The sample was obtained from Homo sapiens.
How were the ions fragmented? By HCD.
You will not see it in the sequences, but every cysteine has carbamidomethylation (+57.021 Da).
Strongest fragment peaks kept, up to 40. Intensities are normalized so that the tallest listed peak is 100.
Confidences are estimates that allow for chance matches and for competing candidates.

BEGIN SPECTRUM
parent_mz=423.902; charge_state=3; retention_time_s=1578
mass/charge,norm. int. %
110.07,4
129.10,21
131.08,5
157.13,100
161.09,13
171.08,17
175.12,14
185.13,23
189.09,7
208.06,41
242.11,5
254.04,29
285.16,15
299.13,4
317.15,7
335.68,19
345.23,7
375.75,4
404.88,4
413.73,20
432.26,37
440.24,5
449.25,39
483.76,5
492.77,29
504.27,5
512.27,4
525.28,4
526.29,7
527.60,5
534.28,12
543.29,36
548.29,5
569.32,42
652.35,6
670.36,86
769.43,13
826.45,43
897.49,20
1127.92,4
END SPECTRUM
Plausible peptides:
#1 AITSAGVTHSVAR - 99%
Elemental formula: C53H92N18O18
Theoretical neutral mass: 1268.6837 Da
Bonds covered: 10 of 12
From protein: Proto-oncogene Wnt-1 (WNT1, P04628)
Observed mass: 1268.684 Da
Residues whose order the peaks leave open: A1-I2, V11-A12
Annotated peaks: imm. H at 110.07; a(2) at 157.13; internal TS-CO at 161.09; internal TS-H2O at 171.08; y(1) at 175.12; b(2) at 185.13; internal TS at 189.09; y(5) 2+ at 285.16; internal TSAG at 317.15; y(6) 2+ at 335.68; y(3) at 345.23; y(8) 2+ at 413.73; y(4) at 432.26; y(9)-H2O 2+ at 440.24; y(9) 2+ at 449.25; y(10)-H2O 2+ at 483.76; y(10) 2+ at 492.77; y(11)-H2O 2+ at 534.28; y(11) 2+ at 543.29; b(12) 2+ at 548.29; y(5) at 569.32; y(6)-H2O at 652.35; y(6) at 670.36; y(7) at 769.43; y(8) at 826.45; y(9) at 897.49